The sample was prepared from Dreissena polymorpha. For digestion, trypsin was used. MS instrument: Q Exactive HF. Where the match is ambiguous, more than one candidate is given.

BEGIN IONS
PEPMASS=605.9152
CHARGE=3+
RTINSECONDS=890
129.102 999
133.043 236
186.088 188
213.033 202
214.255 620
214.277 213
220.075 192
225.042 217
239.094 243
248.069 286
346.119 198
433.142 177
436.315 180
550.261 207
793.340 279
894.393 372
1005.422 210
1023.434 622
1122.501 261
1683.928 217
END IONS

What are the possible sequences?
#1 SC[+57.0215]NAC[+57.0215]TVETNEC[+57.0215]KDK - confident, 99%

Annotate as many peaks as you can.
- y4, 550.261
- y6, 793.340
- y7, 894.393
- y8, 1023.434
- y9, 1122.501
- b2, 248.069
- b4, 433.142
- y1-H2O, 129.102
- y8-H2O, 1005.422
- a2, 220.075
- C(cam) immonium, 133.043